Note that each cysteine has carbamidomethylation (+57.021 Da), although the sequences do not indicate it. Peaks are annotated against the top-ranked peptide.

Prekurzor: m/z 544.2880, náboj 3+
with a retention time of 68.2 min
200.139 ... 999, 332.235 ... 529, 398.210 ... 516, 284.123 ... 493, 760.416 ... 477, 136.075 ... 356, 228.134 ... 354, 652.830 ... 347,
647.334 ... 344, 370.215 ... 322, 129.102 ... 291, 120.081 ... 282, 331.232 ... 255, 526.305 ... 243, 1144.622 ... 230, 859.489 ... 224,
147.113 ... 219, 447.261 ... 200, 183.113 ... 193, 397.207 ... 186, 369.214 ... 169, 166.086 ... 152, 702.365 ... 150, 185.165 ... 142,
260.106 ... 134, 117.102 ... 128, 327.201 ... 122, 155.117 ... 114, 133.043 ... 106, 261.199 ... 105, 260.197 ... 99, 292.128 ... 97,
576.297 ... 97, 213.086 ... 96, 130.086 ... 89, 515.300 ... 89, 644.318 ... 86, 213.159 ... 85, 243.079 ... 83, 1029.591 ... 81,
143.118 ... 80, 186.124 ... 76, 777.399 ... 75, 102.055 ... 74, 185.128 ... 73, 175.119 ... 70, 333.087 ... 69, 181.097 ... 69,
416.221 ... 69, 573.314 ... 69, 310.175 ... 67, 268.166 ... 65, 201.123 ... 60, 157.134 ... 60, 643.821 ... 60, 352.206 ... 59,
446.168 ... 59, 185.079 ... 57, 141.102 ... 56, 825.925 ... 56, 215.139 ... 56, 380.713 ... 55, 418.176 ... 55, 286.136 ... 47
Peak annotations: y1 = 147.113 | y4 = 447.261 | y5 = 576.297 | y6 = 647.334 | y7 = 760.416 | y7++ = 380.713 | y8 = 859.489 | y10 = 1029.591 | y10++ = 515.300 | y11 = 1144.622 | y12++ = 652.830 | y13++ = 702.365 | b2 = 228.134 | b3 = 327.201 | y1-H2O = 129.102 | y1-NH3 = 130.086 | y12-H2O++ = 643.821 | y12-NH3++ = 644.318 | b3-NH3 = 310.175 | a2 = 200.139 | LA-CO internal = 157.134 | LA internal = 185.128 | LV-CO internal = 185.165 | GK internal = 186.124 | LV internal = 213.159 | VC internal = 260.106 | CN(deam)G internal = 333.087 | CN(deam)GL internal = 446.168 | imm(E) = 102.055 | imm(C(cam)) = 133.043
Rank 1: NLVCN(deam)GLVLAEDGKK [very strong, 99%]
Cleavages seen: 10 of 14
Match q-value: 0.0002
Stretches of unproven order: N1-L2, G6-L7, D12-K14

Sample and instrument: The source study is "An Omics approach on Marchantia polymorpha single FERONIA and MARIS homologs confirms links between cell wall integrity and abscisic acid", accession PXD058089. Sample source (organism): Marchantia polymorpha. The sample: run type: fraction series; material: thallus with rhizoids; pooled conditions: Tak-1, Tak-2, Mpfer-1, Mpmri-1; extract: strong cation exchange fractionation; fraction: SCX fraction 6. The digest was prepared with trypsin. Precursors were fragmented using HCD; instrument: Q Exactive Plus.